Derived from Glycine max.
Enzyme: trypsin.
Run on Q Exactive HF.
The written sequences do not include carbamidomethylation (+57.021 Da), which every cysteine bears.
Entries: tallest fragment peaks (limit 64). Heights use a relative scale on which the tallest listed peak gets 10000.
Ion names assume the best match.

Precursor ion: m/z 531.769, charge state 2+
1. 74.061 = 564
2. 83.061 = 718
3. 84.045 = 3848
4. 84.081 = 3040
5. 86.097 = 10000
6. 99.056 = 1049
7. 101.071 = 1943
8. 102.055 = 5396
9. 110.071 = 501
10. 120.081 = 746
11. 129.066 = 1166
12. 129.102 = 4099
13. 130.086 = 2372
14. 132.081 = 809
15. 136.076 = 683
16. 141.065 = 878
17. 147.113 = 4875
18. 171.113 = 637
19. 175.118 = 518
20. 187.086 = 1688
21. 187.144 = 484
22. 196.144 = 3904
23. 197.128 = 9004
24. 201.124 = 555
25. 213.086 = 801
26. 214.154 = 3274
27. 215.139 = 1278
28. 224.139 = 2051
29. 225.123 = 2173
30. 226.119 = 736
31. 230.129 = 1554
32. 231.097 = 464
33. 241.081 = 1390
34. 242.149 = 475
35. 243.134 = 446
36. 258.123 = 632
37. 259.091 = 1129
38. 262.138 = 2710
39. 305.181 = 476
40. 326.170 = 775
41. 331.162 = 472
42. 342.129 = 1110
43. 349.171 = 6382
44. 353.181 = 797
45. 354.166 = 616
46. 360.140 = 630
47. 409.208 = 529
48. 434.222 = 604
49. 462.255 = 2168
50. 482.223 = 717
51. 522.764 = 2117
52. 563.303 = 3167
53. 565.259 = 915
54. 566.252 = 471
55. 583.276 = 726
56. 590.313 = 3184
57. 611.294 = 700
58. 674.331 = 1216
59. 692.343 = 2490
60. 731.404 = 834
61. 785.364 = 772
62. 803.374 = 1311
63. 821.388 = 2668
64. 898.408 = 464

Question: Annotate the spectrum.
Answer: 74.061 [immonium T], 84.045 [immonium E-18], 84.081 [immonium K-17], 86.097 [immonium L/I], 101.071 [a_1], 102.055 [immonium E], 129.102 [y_1-18], 130.086 [y_1-17], 147.113 [y_1], 187.144 [internal TL-28], 197.128 [internal TL-18], 201.124 [internal LS], 213.086 [internal ET-18], 214.154 [a_2], 215.139 [internal TL], 224.139 [b_2-18], 225.123 [b_2-17], 231.097 [internal ET], 241.081 [internal EE-18], 242.149 [b_2], 243.134 [internal LE], 259.091 [internal EE], 262.138 [y_2], 331.162 [y_3-18], 342.129 [internal EET-18], 349.171 [y_3], 353.181 [b_3-18], 354.166 [b_3-17], 360.140 [internal EET], 462.255 [y_4], 482.223 [b_4-18], 522.764 [precursor-18^2+], 563.303 [y_5], 583.276 [b_5-18], 674.331 [y_6-18], 692.343 [y_6], 803.374 [y_7-18], 821.388 [y_7], 898.408 [b_8-18]

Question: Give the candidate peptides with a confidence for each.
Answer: QLEETLSDK
Match confidence: 0.99

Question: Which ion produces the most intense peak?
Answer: m/z 86.097 is assigned as immonium L/I, that is, the immonium ion of leucine or isoleucine.

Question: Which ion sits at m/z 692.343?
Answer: What appears at m/z 692.343 is y_6, namely the last 6 residues (ETLSDK), charge 1+.

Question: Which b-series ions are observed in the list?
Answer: b2.